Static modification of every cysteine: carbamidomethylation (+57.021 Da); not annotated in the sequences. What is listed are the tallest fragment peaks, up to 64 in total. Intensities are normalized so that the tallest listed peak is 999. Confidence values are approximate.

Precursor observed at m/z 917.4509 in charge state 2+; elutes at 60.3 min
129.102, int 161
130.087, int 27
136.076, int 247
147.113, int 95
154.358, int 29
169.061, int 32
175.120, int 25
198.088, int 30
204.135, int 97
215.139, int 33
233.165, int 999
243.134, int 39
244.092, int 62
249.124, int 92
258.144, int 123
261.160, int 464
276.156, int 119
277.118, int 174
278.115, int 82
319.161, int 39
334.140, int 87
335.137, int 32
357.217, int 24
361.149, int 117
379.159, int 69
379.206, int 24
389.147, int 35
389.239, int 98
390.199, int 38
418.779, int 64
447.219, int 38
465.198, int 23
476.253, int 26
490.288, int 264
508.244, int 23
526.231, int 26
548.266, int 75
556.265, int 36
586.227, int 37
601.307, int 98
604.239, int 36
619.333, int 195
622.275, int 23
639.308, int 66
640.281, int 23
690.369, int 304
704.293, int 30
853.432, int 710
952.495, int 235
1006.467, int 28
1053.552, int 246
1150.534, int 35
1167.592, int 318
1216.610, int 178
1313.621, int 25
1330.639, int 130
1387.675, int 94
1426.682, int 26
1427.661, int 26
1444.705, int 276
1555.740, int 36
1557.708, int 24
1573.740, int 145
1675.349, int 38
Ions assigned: {"147.113": "y1", "276.156": "y2", "389.239": "y3", "490.288": "y4", "619.333": "y5", "690.369": "y6", "853.432": "y7", "952.495": "y8", "1053.552": "y9", "1167.592": "y10", "1387.675": "y12", "1444.705": "y13", "1573.740": "y14", "261.160": "b2", "390.199": "b3", "447.219": "b4", "129.102": "y1-H2O", "130.087": "y1-NH3", "258.144": "y2-H2O", "1313.621": "y11-NH3", "1426.682": "y13-H2O", "1555.740": "y14-H2O", "1427.661": "b13-H2O", "233.165": "a2", "215.139": "int. TL", "243.134": "int. LE", "244.092": "int. EGG", "249.124": "int. FE-CO", "277.118": "int. FE", "278.115": "int. YN", "334.140": "int. FEG", "335.137": "int. GYN", "361.149": "int. YNT-H2O", "379.159": "int. YNT", "465.198": "int. YAET", "136.076": "imm Y"}
Putative peptide: LFEGGYNTVYAETLEK, probability 99%
Modified residues: none
Monoisotopic mass: 1832.8832 Da
Mass error: +2.2 ppm
Intensity explained: 82%
Taxon: Drosophila melanogaster
Neutral mass: 1832.887 Da
Residues whose order the peaks leave open: L1-F2, G5-Y6

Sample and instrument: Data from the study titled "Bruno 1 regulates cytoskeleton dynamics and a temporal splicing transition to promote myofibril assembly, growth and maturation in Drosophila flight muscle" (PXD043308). The sample is from Drosophila melanogaster. Conditions of this sample: material: flight muscle. Enzyme: trypsin. MS/MS on Q Exactive HF, fragmentation by HCD.